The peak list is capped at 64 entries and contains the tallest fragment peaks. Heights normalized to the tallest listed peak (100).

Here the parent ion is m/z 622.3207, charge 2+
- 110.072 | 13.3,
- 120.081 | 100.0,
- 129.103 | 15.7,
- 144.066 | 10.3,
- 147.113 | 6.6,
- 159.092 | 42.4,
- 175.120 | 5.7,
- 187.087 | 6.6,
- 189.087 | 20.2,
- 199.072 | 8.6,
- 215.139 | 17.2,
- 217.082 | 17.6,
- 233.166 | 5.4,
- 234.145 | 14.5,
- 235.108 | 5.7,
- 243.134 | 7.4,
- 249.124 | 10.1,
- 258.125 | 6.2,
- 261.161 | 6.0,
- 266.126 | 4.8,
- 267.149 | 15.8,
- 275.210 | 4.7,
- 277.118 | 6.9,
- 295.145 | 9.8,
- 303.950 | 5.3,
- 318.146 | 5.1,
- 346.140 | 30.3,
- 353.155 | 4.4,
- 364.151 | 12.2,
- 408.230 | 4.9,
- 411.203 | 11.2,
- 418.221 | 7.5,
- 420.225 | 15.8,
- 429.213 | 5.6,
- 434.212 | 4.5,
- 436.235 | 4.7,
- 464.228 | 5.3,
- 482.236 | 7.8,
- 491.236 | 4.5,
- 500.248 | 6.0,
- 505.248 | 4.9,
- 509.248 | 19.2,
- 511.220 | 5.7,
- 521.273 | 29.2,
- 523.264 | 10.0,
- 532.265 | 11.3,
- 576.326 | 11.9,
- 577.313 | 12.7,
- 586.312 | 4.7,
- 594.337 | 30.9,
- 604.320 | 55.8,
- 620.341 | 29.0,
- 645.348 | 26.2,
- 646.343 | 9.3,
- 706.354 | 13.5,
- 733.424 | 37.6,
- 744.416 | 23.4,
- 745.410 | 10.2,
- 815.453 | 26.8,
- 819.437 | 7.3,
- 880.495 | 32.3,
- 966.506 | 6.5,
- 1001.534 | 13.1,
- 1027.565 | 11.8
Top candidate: DTFFLVTWSK [firm, 99%]
Calculated monoisotopic mass: 1242.6285 Da
Mass error: -1.3 ppm
Share of listed intensity explained: 51%
Backbone bonds with an ion: 8 of 9
Residues whose order the peaks leave open: D1-T2
Interpreted peaks: y1 +K (147.113), y2 +S (234.145), y3 +W (420.225), y4 +T (521.273), y5 +V (620.341), y6 +L (733.424), y7 +F (880.495), y8 +F (1027.565), b2 +DT (217.082), b3 +F (364.151), b4 +F (511.220), y1-H2O (129.103), b2-H2O (199.072), b3-H2O (346.140), a2 (189.087), int(FL-CO) (233.166), int(TF) (249.124), int(FL) (261.161), int(FF-CO) (267.149), int(FF) (295.145), int(FFL) (408.230), imm F (120.081), imm W (159.092)
Likely also present: ELWAVLNGWR (2+, m/z 622.33): y1 (175.120), b2 (243.134), y3 (418.221), b3 (429.213), b4 (500.248), y4 (532.265), y5 (645.348), y6 (744.416), y7 (815.453), y8 (1001.534)

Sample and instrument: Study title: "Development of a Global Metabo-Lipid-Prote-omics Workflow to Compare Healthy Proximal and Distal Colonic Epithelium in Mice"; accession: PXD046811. The biological material was derived from Mus musculus. Sample details: genotype: wild type; health: healthy. The protein sample was treated with trypsin for digestion. Recorded with HCD fragmentation (instrument: Q Exactive HF-X).